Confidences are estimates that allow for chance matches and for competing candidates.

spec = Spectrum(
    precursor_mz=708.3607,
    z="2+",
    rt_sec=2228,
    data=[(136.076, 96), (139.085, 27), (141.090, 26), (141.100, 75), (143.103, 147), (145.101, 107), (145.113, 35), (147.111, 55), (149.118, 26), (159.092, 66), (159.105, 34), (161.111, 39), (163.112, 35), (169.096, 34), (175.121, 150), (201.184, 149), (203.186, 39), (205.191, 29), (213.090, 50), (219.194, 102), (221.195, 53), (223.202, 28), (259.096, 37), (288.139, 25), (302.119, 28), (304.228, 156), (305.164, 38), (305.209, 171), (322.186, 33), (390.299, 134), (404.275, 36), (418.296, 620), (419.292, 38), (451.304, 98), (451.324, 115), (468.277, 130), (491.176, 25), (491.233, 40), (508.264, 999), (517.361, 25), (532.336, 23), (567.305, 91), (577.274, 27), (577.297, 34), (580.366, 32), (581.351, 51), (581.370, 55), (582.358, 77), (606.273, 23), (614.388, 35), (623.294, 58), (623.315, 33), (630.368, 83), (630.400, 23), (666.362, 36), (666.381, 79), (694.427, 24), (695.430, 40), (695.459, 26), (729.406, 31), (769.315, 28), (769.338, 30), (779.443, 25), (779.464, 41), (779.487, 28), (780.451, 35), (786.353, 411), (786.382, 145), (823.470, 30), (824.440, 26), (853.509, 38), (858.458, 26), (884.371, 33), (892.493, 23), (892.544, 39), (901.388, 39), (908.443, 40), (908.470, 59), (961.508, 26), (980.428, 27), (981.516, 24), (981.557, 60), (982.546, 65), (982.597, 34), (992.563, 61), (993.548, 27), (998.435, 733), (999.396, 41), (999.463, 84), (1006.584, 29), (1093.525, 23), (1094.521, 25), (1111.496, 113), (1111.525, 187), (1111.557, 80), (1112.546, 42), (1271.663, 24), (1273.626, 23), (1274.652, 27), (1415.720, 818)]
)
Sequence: [+304.2054]-LPDYN[+0.9840]WFR
Assignment confidence: near certain, 99%
Molecular formula: C61[13C]7H94N15[15N]O17; Calculated monoisotopic mass: 1414.7188 Da; Explained intensity: 54%; Bond coverage: 7 of 7; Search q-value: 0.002; Observed mass: 1414.707 Da
Labelled peaks:
175.121 y1+ +R
322.186 y2+ +F
508.264 y3+ +W
623.294 y4+ +N[+0.9840]
786.353 y5+ +Y
901.388 y6+ +D
998.435 y7+ +P
418.296 b1+ +[+304.2054]-L
630.368 b3+ +PD
908.470 b5+ +YN[+0.9840]
305.164 y2-NH3+
491.233 y3-NH3+
606.273 y4-NH3+
769.338 y5-NH3+
884.371 y6-NH3+
980.428 y7-H2O+
390.299 a1+
1415.720 p+
491.176 PDYN[+0.9840] internal
136.076 Imm-Y
159.092 Imm-W
305.209 cleaved tag

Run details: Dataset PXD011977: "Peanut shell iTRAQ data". Sample source (organism): Arachis hypogaea. Sample conditions: run type: fraction series; material: shell; extract: high-pH reversed-phase peptide fraction; itraq channels: mixed treatment conditions. Enzyme: trypsin. Data acquired on TripleTOF 5600.